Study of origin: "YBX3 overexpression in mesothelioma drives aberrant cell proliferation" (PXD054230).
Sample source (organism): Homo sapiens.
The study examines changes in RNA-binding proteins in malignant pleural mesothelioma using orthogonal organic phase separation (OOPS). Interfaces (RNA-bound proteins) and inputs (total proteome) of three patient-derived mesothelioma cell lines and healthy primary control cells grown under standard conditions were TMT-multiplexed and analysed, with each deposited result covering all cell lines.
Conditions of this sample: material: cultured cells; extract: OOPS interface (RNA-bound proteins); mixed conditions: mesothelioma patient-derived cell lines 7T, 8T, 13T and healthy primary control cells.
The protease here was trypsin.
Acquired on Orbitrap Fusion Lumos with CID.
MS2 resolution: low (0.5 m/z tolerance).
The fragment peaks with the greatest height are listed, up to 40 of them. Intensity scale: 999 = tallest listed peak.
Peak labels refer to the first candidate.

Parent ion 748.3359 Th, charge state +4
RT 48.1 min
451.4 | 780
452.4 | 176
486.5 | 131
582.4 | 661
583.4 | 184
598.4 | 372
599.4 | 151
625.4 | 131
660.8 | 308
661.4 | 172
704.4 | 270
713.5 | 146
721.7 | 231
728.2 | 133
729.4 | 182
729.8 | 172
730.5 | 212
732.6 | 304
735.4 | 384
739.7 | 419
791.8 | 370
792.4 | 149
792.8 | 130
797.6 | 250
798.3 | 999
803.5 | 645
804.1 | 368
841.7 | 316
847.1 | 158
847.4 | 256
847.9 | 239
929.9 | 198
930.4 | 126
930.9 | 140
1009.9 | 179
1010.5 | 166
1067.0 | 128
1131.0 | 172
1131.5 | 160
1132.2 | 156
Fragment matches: 451.4 y_1 +K(+304.21), 582.4 y_2 +M, 729.4 y_3 +M(+15.99), 792.4 y_10^2, 625.4 b_9^2, 660.8 b_10^2 +A, 704.4 b_11^2 +S, 791.8 b_13^2 +SS, 929.9 b_15^2 +NY, 1009.9 b_16^2 +C(+57.02), 1131.5 b_18^2 +N(+0.98)Q, 583.4 y_2 13C
Match: (+304.21)-QHMDSSTSAASSSNYC(+57.02)N(+0.98)QM(+15.99)MK(+304.21)
Confidence: 50%
Runners-up: (+304.21)-QHMDSSTSAASSSN(+0.98)YC(+57.02)NQM(+15.99)MK(+304.21) (25%); (+304.21)-QHMDSSTSAASSSNYC(+57.02)NQ(+0.98)M(+15.99)MK(+304.21) (20%)
The doubt is over which residue is modified.
Protein match: Ribonuclease pancreatic (RNASE1, P61823)
Position in protein: 37-57